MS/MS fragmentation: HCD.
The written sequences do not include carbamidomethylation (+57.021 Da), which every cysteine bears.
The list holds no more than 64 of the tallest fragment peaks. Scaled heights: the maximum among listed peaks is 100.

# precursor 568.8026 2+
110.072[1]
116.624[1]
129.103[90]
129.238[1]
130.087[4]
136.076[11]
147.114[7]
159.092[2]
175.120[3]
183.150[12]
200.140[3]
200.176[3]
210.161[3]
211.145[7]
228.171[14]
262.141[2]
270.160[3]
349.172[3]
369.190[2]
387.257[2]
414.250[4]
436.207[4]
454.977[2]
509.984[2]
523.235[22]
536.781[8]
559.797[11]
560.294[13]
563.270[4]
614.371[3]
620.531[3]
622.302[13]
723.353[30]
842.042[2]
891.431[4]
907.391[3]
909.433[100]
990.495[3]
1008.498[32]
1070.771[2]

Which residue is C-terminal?
K (lysine).

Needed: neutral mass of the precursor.
Using (m/z − 1.00728) × 2, the mass is 1135.591 Da.

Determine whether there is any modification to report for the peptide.
None to report.

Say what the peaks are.
147.11 y1, 262.14 y2, 349.17 y3, 436.21 y4, 523.24 y5, 622.30 y6, 723.35 y7, 909.43 y8, 1008.50 y9, 228.17 b2, 414.25 b3, 614.37 b5, 990.50 b9, 129.10 y1-H2O, 130.09 y1-NH3, 891.43 y8-H2O, 210.16 b2-H2O, 211.15 b2-NH3, 200.18 a2, 559.80 p-H2O++, 560.29 p-NH3++, 159.09 Imm-W

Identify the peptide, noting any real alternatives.
KVWTVSSSDK
Certainty: very high
Other contenders: none in contention

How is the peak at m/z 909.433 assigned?
The peak at m/z 909.433 is the ion y8, which here means the last 8 residues (WTVSSSDK), charge 1+.

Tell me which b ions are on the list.
b2, b3, b5 and b9.

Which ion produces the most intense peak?
At m/z 909.433: y8, corresponding to the last 8 residues (WTVSSSDK), charge 1+.

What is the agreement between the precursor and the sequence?
The theoretical m/z is 568.8009, which gives an error of +2.9 ppm.